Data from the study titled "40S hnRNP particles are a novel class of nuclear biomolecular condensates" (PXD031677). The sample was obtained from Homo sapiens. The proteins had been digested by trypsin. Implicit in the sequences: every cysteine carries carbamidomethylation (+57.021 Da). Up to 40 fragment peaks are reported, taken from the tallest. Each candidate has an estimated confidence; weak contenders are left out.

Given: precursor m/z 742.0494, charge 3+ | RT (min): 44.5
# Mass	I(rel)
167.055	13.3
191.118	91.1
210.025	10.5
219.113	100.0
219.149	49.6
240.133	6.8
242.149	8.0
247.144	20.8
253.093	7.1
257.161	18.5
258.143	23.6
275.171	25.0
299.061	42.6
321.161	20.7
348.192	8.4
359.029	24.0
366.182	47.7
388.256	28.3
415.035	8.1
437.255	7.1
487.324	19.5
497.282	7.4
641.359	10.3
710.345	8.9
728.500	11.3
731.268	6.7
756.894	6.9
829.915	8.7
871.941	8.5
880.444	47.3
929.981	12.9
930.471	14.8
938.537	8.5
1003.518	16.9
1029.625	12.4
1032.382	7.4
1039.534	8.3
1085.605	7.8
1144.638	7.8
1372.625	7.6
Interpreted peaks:
| m/z | ion |
|---|---|
| 275.171 | y2 |
| 388.256 | y3 |
| 487.324 | y4 |
| 728.500 | y6 |
| 1029.625 | y9 |
| 1144.638 | y10 |
| 641.359 | y11++ |
| 829.915 | y14++ |
| 880.444 | y15++ |
| 929.981 | y16++ |
| 1003.518 | y17++ |
| 219.113 | b2 |
| 366.182 | b3 |
| 257.161 | y2-H2O |
| 258.143 | y2-NH3 |
| 871.941 | y15-NH3++ |
| 191.118 | a2 |
| 219.149 | int. FV-CO |
| 242.149 | int. IQ |
| 247.144 | int. FV |
| 253.093 | int. DH |
| 348.192 | int. FVT |
Top candidate: FAFVTFDDHDSVDKIVIQK
Reliability: 99%
Calculated mass: 2223.1212 Da
Mass error: +2.3 ppm
Explained intensity: 73%
Bond coverage: 11 of 18
Neutral mass: 2223.126 Da